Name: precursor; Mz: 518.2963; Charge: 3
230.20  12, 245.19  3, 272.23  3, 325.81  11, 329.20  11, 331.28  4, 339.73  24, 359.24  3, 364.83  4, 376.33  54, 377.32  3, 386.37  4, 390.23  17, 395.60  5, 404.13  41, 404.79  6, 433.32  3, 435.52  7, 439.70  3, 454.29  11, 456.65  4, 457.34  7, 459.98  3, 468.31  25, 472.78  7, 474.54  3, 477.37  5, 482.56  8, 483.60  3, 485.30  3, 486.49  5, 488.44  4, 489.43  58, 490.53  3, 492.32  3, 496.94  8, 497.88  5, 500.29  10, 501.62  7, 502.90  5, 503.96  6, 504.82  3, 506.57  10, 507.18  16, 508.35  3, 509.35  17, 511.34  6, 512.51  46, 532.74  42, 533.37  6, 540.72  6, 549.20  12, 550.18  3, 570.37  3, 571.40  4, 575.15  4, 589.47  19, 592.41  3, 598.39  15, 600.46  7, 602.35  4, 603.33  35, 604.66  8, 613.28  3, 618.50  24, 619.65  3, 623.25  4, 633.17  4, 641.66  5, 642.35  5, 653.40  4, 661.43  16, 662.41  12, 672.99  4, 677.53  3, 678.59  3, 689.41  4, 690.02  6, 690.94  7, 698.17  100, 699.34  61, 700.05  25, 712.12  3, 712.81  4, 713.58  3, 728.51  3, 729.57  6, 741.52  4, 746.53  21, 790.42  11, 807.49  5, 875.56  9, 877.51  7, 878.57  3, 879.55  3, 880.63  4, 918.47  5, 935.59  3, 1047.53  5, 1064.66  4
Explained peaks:
mz,ion
339.73,b(3) 2+
376.33,y(1)
377.32,y(1) iso1
386.37,b(1)
404.13,b(4) 2+
468.31,b(5) 2+
489.43,y(2)
490.53,y(2) iso1
512.51,precursor-H2O 3+
532.74,b(6) 2+
589.47,b(7) 2+
600.46,y(3)-H2O
618.50,y(3)
619.65,y(3) iso1
661.43,b(3)-NH3
746.53,y(4)
790.42,b(4)-NH3
807.49,b(4)
875.56,y(5)
935.59,b(5)
1064.66,b(6)
Proposed peptide: (tmt)-RYEEQELK(tmt)
Estimated confidence: near certain, 99%
Not ruled out: n/a
Monoisotopic mass: 1551.8663 Da
Precursor error: +0.5 ppm
Explained intensity: 39%
Bonds covered: 6 of 7
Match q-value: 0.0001
Taxon: Homo sapiens
Observed mass: 1551.867 Da

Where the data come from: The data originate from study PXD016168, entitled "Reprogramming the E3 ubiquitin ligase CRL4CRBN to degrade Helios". The sample was taken from Homo sapiens. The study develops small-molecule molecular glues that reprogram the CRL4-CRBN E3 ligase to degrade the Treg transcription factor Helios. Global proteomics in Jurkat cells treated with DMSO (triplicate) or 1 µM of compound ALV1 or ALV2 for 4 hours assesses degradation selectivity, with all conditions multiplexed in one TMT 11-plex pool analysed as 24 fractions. Sample conditions: run type: fraction series; strain: Jurkat; material: cells; health: T-cell acute lymphoblastic leukemia cell line; time: 4 hours; tmt channels: vehicle (DMSO) x3, ALV1 1 µM, ALV2 1 µM; fraction: 12. The enzyme used for digestion was trypsin. Run on Orbitrap Fusion Lumos, fragmented with CID. Fragment tolerance: 0.5 m/z.